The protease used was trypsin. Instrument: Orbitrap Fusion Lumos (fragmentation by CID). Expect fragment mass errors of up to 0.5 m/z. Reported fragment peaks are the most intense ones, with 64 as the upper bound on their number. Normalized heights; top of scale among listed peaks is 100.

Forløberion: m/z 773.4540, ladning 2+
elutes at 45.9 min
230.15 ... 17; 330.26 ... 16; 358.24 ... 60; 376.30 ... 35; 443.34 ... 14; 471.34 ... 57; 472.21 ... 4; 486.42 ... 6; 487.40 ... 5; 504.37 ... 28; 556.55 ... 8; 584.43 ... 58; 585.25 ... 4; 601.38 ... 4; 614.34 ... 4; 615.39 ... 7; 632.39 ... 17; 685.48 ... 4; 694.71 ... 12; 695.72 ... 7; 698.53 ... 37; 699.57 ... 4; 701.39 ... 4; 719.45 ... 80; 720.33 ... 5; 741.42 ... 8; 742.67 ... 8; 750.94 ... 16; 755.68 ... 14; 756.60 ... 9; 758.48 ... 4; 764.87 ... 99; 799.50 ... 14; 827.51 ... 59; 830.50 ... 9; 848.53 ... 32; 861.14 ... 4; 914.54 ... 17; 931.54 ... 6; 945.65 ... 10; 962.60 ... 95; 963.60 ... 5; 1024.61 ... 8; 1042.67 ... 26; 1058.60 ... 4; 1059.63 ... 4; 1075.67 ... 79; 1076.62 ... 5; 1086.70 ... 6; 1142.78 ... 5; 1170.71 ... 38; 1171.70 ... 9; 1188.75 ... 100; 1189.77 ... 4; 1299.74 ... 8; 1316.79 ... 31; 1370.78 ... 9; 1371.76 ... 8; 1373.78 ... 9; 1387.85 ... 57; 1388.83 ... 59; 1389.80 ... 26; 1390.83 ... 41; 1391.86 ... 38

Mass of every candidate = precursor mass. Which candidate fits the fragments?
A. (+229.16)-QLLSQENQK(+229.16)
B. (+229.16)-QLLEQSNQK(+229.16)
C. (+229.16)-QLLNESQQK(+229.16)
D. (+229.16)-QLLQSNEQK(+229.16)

Option C. b and y ions matched in the spectrum: 11 for A, 10 for B, 16 for C and 11 for D.

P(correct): 99%
Fragment assignments: [(1188.75, "y8+"), (764.87, "p-H2O++"), (962.60, "y6+"), (719.45, "y4+"), (1075.67, "y7+"), (358.24, "b1+"), (827.51, "b5+"), (584.43, "b3+"), (471.34, "b2+"), (1170.71, "b8+"), (698.53, "b4+"), (376.30, "y1+"), (848.53, "y5+"), (504.37, "y2+"), (1042.67, "b7+"), (914.54, "b6+"), (632.39, "y3+"), (330.26, "a1+"), (443.34, "a2+"), (799.50, "a5+"), (830.50, "y5-H2O+"), (556.55, "a3+"), (1024.61, "b7-H2O+"), (615.39, "y3-NH3+"), (486.42, "y2-H2O+"), (720.33, "y4+ M+1"), (963.60, "y6+ M+1"), (1076.62, "y7+ M+1"), (699.57, "b4+ M+1"), (1189.77, "y8+ M+1"), (585.25, "b3+ M+1"), (1058.60, "y7-NH3+"), (614.34, "y3-H2O+"), (701.39, "y4-H2O+"), (472.21, "b2+ M+1")]